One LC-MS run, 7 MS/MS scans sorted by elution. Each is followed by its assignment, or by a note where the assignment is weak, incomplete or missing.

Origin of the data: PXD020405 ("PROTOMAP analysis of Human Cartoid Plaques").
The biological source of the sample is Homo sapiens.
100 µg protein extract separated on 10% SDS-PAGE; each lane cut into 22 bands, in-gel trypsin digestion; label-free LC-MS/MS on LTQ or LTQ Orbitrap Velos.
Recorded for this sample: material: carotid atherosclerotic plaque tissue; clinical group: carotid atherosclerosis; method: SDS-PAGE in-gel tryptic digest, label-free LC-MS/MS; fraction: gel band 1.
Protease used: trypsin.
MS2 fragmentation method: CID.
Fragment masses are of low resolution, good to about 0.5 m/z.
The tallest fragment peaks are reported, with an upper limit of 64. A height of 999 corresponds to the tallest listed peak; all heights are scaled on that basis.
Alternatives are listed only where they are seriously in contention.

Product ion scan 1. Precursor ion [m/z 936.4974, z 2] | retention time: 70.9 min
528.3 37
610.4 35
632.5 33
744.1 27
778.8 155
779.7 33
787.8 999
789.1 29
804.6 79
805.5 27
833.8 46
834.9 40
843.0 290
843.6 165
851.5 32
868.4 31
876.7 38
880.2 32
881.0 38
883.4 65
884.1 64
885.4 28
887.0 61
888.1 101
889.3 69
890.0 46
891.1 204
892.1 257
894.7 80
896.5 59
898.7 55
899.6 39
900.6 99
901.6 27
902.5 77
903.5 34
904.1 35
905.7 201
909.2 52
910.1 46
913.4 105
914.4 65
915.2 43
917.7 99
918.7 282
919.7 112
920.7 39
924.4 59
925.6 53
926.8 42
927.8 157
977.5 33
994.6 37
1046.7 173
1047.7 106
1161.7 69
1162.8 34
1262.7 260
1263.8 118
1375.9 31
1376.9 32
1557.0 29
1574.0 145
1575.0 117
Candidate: VAQPTITDNKD[+57.0215]GTVTVR (favoured)
Interpreted peaks:
528.3 37 none
610.4 35 b6
632.5 33 y6
744.1 27 none
778.8 155 none
779.7 33 none
787.8 999 y14^2
789.1 29 none
804.6 79 y7
805.5 27 y7 13C
833.8 46 none
834.9 40 none
843.0 290 none
843.6 165 none
851.5 32 y15^2
868.4 31 none
876.7 38 none
880.2 32 none
881.0 38 none
883.4 65 none
884.1 64 none
885.4 28 none
887.0 61 y16^2
888.1 101 none
889.3 69 none
890.0 46 none
891.1 204 none
892.1 257 none
894.7 80 none
896.5 59 none
898.7 55 none
899.6 39 none
900.6 99 none
901.6 27 none
902.5 77 none
903.5 34 none
904.1 35 none
905.7 201 none
909.2 52 none
910.1 46 none
913.4 105 none
914.4 65 none
915.2 43 none
917.7 99 none
918.7 282 none
919.7 112 none
920.7 39 none
924.4 59 none
925.6 53 none
926.8 42 none
927.8 157 precursor-18^2
977.5 33 none
994.6 37 none
1046.7 173 y9
1047.7 106 y9 13C
1161.7 69 y10
1162.8 34 y10 13C
1262.7 260 y11
1263.8 118 y11 13C
1375.9 31 y12
1376.9 32 y12 13C
1557.0 29 none
1574.0 145 y14
1575.0 117 y14 13C

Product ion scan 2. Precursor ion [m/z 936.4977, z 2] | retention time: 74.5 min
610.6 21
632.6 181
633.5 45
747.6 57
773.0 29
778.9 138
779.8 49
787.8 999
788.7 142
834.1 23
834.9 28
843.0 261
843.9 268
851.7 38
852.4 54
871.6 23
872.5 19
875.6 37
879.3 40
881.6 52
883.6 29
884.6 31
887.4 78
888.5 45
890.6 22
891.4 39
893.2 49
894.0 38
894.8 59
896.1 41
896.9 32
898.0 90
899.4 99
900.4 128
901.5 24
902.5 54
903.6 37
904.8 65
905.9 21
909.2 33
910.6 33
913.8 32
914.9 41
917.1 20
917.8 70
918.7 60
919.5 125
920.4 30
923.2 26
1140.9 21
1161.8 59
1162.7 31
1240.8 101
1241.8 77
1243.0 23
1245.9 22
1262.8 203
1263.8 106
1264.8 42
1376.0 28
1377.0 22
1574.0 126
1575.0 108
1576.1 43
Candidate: VAQPTITD[+57.0215]NKDGTVTVR (favoured)
Interpreted peaks:
610.6 21 b6
632.6 181 y6
633.5 45 y6 13C
747.6 57 y7
773.0 29 none
778.9 138 none
779.8 49 none
787.8 999 y14^2
788.7 142 none
834.1 23 none
834.9 28 none
843.0 261 none
843.9 268 none
851.7 38 y15^2
852.4 54 none
871.6 23 none
872.5 19 none
875.6 37 y8
879.3 40 none
881.6 52 none
883.6 29 b8
884.6 31 none
887.4 78 none
888.5 45 none
890.6 22 none
891.4 39 none
893.2 49 none
894.0 38 none
894.8 59 none
896.1 41 none
896.9 32 none
898.0 90 none
899.4 99 none
900.4 128 none
901.5 24 none
902.5 54 none
903.6 37 none
904.8 65 none
905.9 21 none
909.2 33 none
910.6 33 none
913.8 32 none
914.9 41 none
917.1 20 none
917.8 70 none
918.7 60 none
919.5 125 none
920.4 30 none
923.2 26 none
1140.9 21 none
1161.8 59 y10
1162.7 31 y10 13C
1240.8 101 b11
1241.8 77 b11 13C
1243.0 23 none
1245.9 22 none
1262.8 203 y11
1263.8 106 y11 13C
1264.8 42 none
1376.0 28 y12
1377.0 22 y12 13C
1574.0 126 y14
1575.0 108 y14 13C
1576.1 43 none

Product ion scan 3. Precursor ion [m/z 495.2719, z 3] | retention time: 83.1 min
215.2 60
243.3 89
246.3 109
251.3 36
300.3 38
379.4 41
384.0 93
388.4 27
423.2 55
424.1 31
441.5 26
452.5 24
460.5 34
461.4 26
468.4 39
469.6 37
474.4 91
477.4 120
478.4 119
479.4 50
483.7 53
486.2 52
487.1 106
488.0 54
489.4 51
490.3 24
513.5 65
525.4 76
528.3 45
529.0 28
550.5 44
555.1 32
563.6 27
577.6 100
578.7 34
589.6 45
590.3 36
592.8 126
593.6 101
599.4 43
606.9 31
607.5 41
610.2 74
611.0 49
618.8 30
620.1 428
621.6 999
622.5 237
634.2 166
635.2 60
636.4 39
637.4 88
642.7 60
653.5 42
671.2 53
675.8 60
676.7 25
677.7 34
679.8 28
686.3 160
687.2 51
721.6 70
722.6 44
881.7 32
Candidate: LEGE[+57.0215]LKGPELDVK (uncertain); LEGELKGPE[+57.0215]LDVK (outside chance); LEGELKGPELD[+57.0215]VK (outside chance)
Positional isomers that this scan does not fully resolve.
Interpreted peaks for the leading candidate:
215.2 60 a2
243.3 89 b2
246.3 109 y2
251.3 36 none
300.3 38 b3
379.4 41 y7^2
384.0 93 b7-18^2
388.4 27 none
423.2 55 none
424.1 31 none
441.5 26 none
452.5 24 none
460.5 34 none
461.4 26 none
468.4 39 none
469.6 37 none
474.4 91 y4
477.4 120 none
478.4 119 none
479.4 50 none
483.7 53 none
486.2 52 b4
487.1 106 none
488.0 54 none
489.4 51 none
490.3 24 none
513.5 65 none
525.4 76 none
528.3 45 none
529.0 28 none
550.5 44 none
555.1 32 none
563.6 27 none
577.6 100 none
578.7 34 none
589.6 45 none
590.3 36 none
592.8 126 y10^2
593.6 101 none
599.4 43 b5
606.9 31 none
607.5 41 none
610.2 74 none
611.0 49 none
618.8 30 none
620.1 428 b11^2
621.6 999 y11^2
622.5 237 none
634.2 166 none
635.2 60 none
636.4 39 none
637.4 88 none
642.7 60 none
653.5 42 none
671.2 53 none
675.8 60 none
676.7 25 none
677.7 34 none
679.8 28 none
686.3 160 y12^2
687.2 51 none
721.6 70 none
722.6 44 none
881.7 32 b8

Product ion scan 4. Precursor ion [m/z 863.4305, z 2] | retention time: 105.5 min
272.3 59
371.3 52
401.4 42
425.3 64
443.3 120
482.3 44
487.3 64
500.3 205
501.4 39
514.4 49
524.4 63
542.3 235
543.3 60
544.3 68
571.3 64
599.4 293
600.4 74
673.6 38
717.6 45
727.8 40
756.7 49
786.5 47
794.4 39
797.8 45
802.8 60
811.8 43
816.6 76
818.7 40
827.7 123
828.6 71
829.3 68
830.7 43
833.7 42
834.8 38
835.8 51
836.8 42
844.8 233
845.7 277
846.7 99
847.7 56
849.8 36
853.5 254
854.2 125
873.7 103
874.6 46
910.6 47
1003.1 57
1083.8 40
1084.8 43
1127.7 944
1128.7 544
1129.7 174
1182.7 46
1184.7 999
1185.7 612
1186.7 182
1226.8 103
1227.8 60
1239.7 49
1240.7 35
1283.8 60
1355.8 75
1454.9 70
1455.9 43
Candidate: VDVEVPDVSLEGPE[+57.0215]GK (favoured)
Interpreted peaks:
272.3 59 none
371.3 52 none
401.4 42 none
425.3 64 b4-18
443.3 120 b4
482.3 44 none
487.3 64 y4
500.3 205 none
501.4 39 none
514.4 49 a5
524.4 63 b5-18
542.3 235 b5
543.3 60 b5 13C
544.3 68 y5
571.3 64 none
599.4 293 none
600.4 74 none
673.6 38 none
717.6 45 none
727.8 40 none
756.7 49 none
786.5 47 y7
794.4 39 none
797.8 45 none
802.8 60 none
811.8 43 none
816.6 76 none
818.7 40 none
827.7 123 none
828.6 71 none
829.3 68 none
830.7 43 none
833.7 42 none
834.8 38 none
835.8 51 none
836.8 42 none
844.8 233 none
845.7 277 none
846.7 99 none
847.7 56 none
849.8 36 none
853.5 254 b8
854.2 125 precursor-18^2
873.7 103 y8
874.6 46 y8 13C
910.6 47 none
1003.1 57 none
1083.8 40 none
1084.8 43 none
1127.7 944 none
1128.7 544 none
1129.7 174 none
1182.7 46 b11
1184.7 999 y11
1185.7 612 y11 13C
1186.7 182 none
1226.8 103 none
1227.8 60 none
1239.7 49 b12
1240.7 35 b12 13C
1283.8 60 y12
1355.8 75 none
1454.9 70 none
1455.9 43 none

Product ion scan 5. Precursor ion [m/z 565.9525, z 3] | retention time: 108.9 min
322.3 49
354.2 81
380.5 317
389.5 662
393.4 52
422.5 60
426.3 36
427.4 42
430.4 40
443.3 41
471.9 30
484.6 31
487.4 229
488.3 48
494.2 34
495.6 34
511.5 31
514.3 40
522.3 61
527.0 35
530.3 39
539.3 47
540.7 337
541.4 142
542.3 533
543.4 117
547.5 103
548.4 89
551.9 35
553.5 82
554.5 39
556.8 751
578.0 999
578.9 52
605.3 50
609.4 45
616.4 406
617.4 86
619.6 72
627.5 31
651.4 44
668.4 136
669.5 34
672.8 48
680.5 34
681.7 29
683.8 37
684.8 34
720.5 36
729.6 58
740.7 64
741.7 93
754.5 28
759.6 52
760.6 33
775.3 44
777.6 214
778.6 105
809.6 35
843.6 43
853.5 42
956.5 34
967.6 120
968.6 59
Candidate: no peptide assigned

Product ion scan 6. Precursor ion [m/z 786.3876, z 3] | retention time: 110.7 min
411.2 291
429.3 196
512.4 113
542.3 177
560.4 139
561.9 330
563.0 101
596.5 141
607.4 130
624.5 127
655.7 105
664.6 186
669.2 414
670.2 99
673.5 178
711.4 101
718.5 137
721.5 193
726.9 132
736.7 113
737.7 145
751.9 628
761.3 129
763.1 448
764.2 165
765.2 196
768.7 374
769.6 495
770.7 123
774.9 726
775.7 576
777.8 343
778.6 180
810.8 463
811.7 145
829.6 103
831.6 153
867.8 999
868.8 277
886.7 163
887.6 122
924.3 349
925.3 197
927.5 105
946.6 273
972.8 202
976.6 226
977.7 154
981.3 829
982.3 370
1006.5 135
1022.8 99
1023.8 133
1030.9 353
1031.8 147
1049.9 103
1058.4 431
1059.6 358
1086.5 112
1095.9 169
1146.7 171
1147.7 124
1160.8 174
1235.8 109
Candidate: APEVNLNAPDVDVHGPD[+57.0215]WNLK (uncertain); APEVNLNAPDVDVH[+57.0215]GPDWNLK (outside chance)
Positional isomers that this scan does not fully resolve.
Interpreted peaks for the leading candidate:
411.2 291 none
429.3 196 none
512.4 113 y8^2
542.3 177 y4-18
560.4 139 y4
561.9 330 y9^2
563.0 101 none
596.5 141 none
607.4 130 b6-17
624.5 127 b6
655.7 105 none
664.6 186 none
669.2 414 y11^2
670.2 99 none
673.5 178 none
711.4 101 none
718.5 137 none
721.5 193 none
726.9 132 none
736.7 113 b14^2
737.7 145 none
751.9 628 none
761.3 129 none
763.1 448 y20^3
764.2 165 none
765.2 196 b15^2
768.7 374 none
769.6 495 none
770.7 123 none
774.9 726 y13^2
775.7 576 none
777.8 343 none
778.6 180 none
810.8 463 y14^2
811.7 145 none
829.6 103 none
831.6 153 none
867.8 999 y15^2
868.8 277 none
886.7 163 none
887.6 122 none
924.3 349 y16^2
925.3 197 none
927.5 105 none
946.6 273 none
972.8 202 none
976.6 226 none
977.7 154 none
981.3 829 y17^2
982.3 370 none
1006.5 135 y8-17
1022.8 99 none
1023.8 133 none
1030.9 353 y18^2
1031.8 147 none
1049.9 103 none
1058.4 431 none
1059.6 358 none
1086.5 112 none
1095.9 169 none
1146.7 171 none
1147.7 124 none
1160.8 174 none
1235.8 109 b12

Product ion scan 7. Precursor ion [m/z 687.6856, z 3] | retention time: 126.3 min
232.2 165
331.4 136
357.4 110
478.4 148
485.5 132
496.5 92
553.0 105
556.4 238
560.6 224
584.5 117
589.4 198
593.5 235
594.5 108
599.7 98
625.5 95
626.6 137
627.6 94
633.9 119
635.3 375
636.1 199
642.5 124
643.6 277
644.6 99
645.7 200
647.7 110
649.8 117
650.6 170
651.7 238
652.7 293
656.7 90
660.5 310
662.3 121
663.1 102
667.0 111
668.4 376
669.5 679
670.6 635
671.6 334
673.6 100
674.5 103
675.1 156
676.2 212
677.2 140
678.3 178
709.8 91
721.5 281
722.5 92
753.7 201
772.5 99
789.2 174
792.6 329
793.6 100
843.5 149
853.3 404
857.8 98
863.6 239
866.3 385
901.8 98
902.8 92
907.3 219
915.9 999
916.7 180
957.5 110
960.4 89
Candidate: unassigned